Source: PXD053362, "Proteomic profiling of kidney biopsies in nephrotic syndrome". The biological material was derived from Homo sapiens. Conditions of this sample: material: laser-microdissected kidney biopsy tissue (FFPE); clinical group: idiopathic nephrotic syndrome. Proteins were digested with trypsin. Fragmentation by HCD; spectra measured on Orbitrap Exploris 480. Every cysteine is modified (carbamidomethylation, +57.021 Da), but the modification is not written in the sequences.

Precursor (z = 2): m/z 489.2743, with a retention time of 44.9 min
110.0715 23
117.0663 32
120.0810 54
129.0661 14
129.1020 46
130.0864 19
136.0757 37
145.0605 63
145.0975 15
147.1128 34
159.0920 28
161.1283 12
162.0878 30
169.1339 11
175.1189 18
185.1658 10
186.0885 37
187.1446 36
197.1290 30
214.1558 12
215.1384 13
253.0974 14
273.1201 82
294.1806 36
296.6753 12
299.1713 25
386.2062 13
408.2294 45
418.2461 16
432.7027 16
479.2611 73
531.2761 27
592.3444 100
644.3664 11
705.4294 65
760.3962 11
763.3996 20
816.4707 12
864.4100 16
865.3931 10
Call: SGQILANFK
Chance of being right: 99%
Modifications: none
Calculated mass: 976.5342 Da
Precursor mass error: -0.1 ppm
Backbone bonds with an ion: 7 of 8
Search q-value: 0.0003
Source protein: Trifunctional enzyme subunit beta, mitochondrial (HADHB, P55084)
Residues: 383-391
Taxon: Homo sapiens
Specificity: one end was not made by the enzyme
Residues whose order the peaks leave open: S1-G2
Assignments:
ion	m/z
y1	147.1128
y2	294.1806
y3	408.2294
y4	479.2611
y5	592.3444
y5²⁺	296.6753
y6	705.4294
b2	145.0605
b3	273.1201
b4	386.2062
y1-H2O	129.1020
y1-NH3	130.0864
a2	117.0663
int(GQ)	186.0885
int(GQI)	299.1713
F immonium	120.0810